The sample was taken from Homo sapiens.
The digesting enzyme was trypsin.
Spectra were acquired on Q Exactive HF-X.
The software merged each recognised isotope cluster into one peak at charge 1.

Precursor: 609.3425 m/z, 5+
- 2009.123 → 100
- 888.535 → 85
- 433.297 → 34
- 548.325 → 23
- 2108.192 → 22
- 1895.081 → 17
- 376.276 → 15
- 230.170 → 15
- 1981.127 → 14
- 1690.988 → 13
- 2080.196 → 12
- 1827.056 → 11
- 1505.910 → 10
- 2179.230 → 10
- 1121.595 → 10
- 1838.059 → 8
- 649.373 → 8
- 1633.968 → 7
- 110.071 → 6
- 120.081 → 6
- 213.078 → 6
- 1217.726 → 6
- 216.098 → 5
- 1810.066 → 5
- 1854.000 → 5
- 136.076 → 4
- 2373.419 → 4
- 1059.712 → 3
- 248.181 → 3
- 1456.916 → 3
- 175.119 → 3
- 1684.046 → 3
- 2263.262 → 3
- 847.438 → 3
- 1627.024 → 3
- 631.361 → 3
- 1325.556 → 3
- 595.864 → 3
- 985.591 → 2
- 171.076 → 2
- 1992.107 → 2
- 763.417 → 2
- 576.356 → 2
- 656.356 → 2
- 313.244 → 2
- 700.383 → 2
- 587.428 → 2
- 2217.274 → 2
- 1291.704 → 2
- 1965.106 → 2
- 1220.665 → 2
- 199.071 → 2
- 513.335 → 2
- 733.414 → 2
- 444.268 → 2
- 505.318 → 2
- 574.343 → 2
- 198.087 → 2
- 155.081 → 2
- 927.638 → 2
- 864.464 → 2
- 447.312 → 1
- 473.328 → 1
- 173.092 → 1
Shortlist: {"(+229.16)-K(+229.16)WDPYK(+229.16)QGFGNVATNTDGK(+229.16)": "99%"}
Formula: C127[13C]16H220N30[15N]4O38
Theoretical neutral mass: 3041.6746 Da
Intensity explained: 81%
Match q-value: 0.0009
From protein: Fibrinogen beta chain (FGB, P02675)
Position in protein: 295-313
Organism: Homo sapiens
Order not shown by the fragments: W2-D3, Y5-K6
Annotated peaks:
- 2009.123 → 100 b11
- 888.535 → 85 b3
- 433.297 → 34 y2
- 548.325 → 23 y3
- 2108.192 → 22 b12
- 1895.081 → 17 b10
- 376.276 → 15 y1
- 230.170 → 15 intact tag
- 1981.127 → 14 a11
- 1690.988 → 13 b8
- 2080.196 → 12 a12
- 1827.056 → 11 unknown
- 1505.910 → 10 b6
- 2179.230 → 10 b13
- 1121.595 → 10 unknown
- 1838.059 → 8 b9
- 649.373 → 8 y4
- 1633.968 → 7 b7
- 110.071 → 6 unknown
- 120.081 → 6 immonium F
- 213.078 → 6 unknown
- 1217.726 → 6 unknown
- 216.098 → 5 internal TN
- 1810.066 → 5 a9
- 1854.000 → 5 unknown
- 136.076 → 4 immonium Y
- 2373.419 → 4 unknown
- 1059.712 → 3 unknown
- 248.181 → 3 unknown
- 1456.916 → 3 unknown
- 175.119 → 3 unknown
- 1684.046 → 3 unknown
- 2263.262 → 3 b14-NH3
- 847.438 → 3 y6-NH3
- 1627.024 → 3 unknown
- 631.361 → 3 y4-H2O
- 1325.556 → 3 unknown
- 595.864 → 3 unknown
- 985.591 → 2 b4
- 171.076 → 2 unknown
- 1992.107 → 2 b11-NH3
- 763.417 → 2 y5
- 576.356 → 2 unknown
- 656.356 → 2 unknown
- 313.244 → 2 unknown
- 700.383 → 2 unknown
- 587.428 → 2 b1
- 2217.274 → 2 unknown
- 1291.704 → 2 unknown
- 1965.106 → 2 unknown
- 1220.665 → 2 unknown
- 199.071 → 2 unknown
- 513.335 → 2 unknown
- 733.414 → 2 unknown
- 444.268 → 2 unknown
- 505.318 → 2 unknown
- 574.343 → 2 unknown
- 198.087 → 2 internal TN-H2O
- 155.081 → 2 internal AT-H2O
- 927.638 → 2 unknown
- 864.464 → 2 y6
- 447.312 → 1 unknown
- 473.328 → 1 unknown
- 173.092 → 1 internal AT